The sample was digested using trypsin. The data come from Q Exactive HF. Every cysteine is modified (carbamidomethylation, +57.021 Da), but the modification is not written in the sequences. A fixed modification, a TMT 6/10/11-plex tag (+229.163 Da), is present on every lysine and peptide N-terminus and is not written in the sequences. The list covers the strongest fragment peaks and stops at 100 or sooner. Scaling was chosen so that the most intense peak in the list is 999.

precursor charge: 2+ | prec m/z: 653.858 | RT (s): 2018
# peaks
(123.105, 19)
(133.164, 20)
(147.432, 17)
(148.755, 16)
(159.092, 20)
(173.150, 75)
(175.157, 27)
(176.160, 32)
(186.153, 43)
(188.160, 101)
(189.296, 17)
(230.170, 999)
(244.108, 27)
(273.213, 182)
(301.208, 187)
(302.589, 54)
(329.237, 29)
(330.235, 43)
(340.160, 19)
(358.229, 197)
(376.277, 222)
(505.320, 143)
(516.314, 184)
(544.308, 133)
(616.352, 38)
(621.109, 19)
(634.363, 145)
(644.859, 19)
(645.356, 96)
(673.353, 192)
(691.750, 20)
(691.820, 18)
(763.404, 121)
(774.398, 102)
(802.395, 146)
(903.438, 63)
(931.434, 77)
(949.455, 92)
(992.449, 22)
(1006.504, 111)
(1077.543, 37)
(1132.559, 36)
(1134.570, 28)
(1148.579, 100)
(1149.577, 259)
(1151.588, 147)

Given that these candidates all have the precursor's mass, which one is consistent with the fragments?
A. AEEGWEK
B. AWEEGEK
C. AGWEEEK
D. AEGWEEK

Option C, AGWEEEK. A count of matched b and y ions gives 6 for A, 6 for B, 11 for C and 8 for D.

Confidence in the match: almost certain, 99%
Annotation: {"immonium W": 159.092, "tag ion": 230.170, "int(GW)": 244.108, "a1": 273.213, "b1": 301.208, "a2": 330.235, "b2": 358.229, "y1": 376.277, "y2": 505.320, "a3": 516.314, "b3": 544.308, "y3-H2O": 616.352, "y3": 634.363, "a4": 645.356, "b4": 673.353, "y4": 763.404, "a5": 774.398, "b5": 802.395, "a6": 903.438, "b6": 931.434, "y6": 1006.504}